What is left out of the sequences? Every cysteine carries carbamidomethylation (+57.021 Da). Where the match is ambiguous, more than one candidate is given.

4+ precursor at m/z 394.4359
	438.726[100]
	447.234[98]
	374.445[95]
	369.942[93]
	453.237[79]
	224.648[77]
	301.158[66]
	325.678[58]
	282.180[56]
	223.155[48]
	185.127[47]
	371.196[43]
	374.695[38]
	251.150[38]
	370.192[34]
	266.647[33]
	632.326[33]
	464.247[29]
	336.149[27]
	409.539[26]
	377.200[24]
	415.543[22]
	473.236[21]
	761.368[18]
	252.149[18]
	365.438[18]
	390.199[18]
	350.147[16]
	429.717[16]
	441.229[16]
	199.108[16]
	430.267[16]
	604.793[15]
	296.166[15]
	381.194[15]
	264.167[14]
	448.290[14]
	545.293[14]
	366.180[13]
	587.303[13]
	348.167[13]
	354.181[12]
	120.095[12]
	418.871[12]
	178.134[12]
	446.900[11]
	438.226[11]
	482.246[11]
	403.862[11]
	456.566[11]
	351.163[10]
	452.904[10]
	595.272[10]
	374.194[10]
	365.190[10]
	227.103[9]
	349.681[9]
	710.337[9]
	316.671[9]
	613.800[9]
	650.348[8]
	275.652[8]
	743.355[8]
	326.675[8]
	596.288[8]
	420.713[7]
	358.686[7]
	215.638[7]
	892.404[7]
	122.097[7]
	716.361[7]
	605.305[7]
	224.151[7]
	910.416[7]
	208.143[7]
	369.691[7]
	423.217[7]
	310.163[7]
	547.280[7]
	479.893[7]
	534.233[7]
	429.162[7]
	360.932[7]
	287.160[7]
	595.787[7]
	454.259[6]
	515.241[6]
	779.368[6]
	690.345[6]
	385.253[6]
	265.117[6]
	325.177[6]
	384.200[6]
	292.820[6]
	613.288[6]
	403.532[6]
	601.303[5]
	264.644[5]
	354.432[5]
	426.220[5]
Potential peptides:
1) HLDR[+10.0083]S[+79.9663]PESDR[+10.0083]PR[+10.0083]	0.98
Mods: a heavy SILAC label on R4, phosphorylation on S5, a heavy SILAC label on R10 and a heavy SILAC label on R12; Formula: C41[13C]18H98N11[15N]12O24P; Calculated monoisotopic mass: 1573.7141 Da; Precursor error: +0.3 ppm; Bond coverage: 10 of 11; Source protein: RNA-binding protein 15 (RBM15, Q96T37); Organism: Homo sapiens; Measured neutral mass: 1573.714 Da
Assignments:
185.127: y1
199.108: PE-CO internal
223.155: a2
224.648: y3++
227.103: PE internal
251.150: b2
264.167: y2-H2O
266.647: b4++
282.180: y2
292.820: y7+++
301.158: b5-H3PO4++
316.671: y5-H2O++
325.678: y5++
348.167: b3-H2O
349.681: b6-H3PO4++
350.147: b5++
366.180: b3
369.942: precursor-H3PO4++++
370.192: precursor-H3PO4++++ isotope
381.194: y6-H2O++
390.199: y6++
429.162: PESD internal
429.717: y7-H2O++
438.726: y7++
448.290: y3
473.236: y8-H3PO4++
479.893: y11+++
595.272: PESDR[+10.0083] internal
601.303: b5-H3PO4
613.800: y10-H3PO4++
650.348: y5
710.337: y11-H2O++

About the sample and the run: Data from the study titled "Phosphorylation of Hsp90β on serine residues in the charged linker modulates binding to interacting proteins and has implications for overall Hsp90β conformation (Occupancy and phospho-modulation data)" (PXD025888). The sample was obtained from Homo sapiens. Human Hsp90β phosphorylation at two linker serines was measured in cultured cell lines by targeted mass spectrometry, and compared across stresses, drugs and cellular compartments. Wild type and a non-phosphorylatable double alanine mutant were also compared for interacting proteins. The experiment used Orbitrap Fusion as its mass spectrometer.